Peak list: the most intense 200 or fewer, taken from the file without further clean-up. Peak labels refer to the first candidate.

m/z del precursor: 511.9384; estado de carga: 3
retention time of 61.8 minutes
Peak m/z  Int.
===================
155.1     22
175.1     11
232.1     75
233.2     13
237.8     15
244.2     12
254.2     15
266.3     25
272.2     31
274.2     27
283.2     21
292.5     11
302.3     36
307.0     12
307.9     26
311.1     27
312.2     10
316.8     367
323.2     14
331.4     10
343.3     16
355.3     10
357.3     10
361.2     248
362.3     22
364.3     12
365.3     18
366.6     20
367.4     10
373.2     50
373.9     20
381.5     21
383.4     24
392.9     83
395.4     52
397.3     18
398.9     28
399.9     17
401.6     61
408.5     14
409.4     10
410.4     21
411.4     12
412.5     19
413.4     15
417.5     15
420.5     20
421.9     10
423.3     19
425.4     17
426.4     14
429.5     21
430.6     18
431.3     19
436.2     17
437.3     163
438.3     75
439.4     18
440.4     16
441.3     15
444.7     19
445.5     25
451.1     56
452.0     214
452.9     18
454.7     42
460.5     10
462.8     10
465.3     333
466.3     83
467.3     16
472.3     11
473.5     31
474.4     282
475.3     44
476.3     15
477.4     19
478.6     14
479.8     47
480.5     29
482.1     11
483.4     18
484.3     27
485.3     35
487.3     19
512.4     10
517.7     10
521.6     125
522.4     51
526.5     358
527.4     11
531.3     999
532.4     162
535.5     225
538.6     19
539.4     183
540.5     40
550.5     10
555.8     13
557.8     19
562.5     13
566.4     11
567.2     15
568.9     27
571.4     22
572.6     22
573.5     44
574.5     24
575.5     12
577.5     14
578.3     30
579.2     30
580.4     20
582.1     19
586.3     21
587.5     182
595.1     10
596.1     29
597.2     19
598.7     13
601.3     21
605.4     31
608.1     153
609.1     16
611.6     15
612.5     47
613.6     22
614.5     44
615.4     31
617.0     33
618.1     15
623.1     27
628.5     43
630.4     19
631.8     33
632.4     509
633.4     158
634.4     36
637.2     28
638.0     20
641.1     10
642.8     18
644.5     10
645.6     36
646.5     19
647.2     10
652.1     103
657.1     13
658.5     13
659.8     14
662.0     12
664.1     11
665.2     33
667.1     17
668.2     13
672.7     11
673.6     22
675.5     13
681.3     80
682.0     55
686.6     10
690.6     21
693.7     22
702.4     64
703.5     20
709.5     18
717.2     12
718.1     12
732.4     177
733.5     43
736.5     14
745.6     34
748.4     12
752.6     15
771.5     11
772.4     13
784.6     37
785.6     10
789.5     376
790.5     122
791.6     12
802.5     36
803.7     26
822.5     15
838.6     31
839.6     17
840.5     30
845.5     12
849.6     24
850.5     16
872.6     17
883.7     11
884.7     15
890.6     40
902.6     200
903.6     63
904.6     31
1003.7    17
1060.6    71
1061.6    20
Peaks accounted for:
361.2	y3
474.4	y4
531.3	y5
632.4	y6
316.8	y6(2+)
745.6	y7
802.5	y8
535.5	y11(2+)
155.1	b2
302.3	b3
465.3	b4
732.4	b7
789.5	b8
902.6	b9
452.0	b9(2+)
1060.6	b11
587.5	b12(2+)
652.1	b13(2+)
392.9	y8-H2O(2+)
526.5	y11-H2O(2+)
608.1	y12-H2O(2+)
274.2	a3
437.3	a4
362.3	y3 iso1
466.3	b4 iso1
475.3	y4 iso1
532.4	y5 iso1
733.5	b7 iso1
790.5	b8 iso1
903.6	b9 iso1
1061.6	b11 iso1
Sequence: GPFYPAVGITGLEGR (confidence 99%)
Mods: none; Monoisotopic mass: 1532.7987 Da; Precursor mass error: -3.5 ppm; Share of listed intensity explained: 58%; Protein match: SPRY domain-containing SOCS box protein (S5RAK9); Precursor neutral mass: 1532.793 Da; Order taken from the database: G1-P2, P5-V7, G14-R15

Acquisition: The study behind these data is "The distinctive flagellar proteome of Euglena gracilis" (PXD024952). Derived from Euglena gracilis. Experimental condition: strain: Z1; medium: Hutner's medium; material: flagellar fraction. Cleaved with trypsin. Note that the data were acquired on LTQ Orbitrap Velos with CID fragmentation. Fragment masses are of low resolution, good to about 0.5 m/z.